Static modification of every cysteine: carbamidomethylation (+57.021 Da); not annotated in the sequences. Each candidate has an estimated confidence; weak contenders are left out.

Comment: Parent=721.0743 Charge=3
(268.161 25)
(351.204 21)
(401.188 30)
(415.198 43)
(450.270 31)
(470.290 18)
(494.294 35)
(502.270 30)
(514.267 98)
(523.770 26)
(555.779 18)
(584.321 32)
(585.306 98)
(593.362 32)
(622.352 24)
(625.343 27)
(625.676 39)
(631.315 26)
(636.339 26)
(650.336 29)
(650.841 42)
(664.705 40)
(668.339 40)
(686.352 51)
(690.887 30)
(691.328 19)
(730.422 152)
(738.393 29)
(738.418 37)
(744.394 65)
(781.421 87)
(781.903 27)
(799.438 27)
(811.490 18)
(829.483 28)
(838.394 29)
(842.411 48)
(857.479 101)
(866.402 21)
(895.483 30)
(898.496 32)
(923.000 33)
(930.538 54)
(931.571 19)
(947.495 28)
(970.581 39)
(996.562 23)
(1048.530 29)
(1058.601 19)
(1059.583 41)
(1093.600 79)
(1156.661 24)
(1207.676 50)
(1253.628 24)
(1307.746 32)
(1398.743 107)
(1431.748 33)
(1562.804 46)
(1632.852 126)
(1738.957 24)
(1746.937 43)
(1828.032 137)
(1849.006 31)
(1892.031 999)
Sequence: AVVPGLM[Oxidation]VATLYTVHVYALK
Confidence in the match: 0.90
Modified residues: oxidation on M7
Elemental formula: C102H165N23O26S
Theoretical neutral mass: 2160.2017 Da
Matched intensity: 48%
Backbone bonds with an ion: 8 of 19
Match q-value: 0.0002
Neutral mass: 2160.201 Da
Order taken from the database: A1-V3, P4-A9, T10-L11, Y17-K20
Annotation:
  415.198 PGLM[Oxidation] internal
  494.294 y4
  514.267 PGLM[Oxidation]V internal
  585.306 PGLM[Oxidation]VA internal
  593.362 y5
  730.422 y6
  829.483 y7
  930.538 y8
  1093.600 y9
  1307.746 y11
  1828.032 y17-CH4SO
  1892.031 y17

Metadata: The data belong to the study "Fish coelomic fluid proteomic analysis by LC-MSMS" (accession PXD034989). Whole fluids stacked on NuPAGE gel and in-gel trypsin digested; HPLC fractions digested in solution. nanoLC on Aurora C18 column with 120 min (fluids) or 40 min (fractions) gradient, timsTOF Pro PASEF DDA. Cleaved with trypsin. MS used: timsTOF Pro.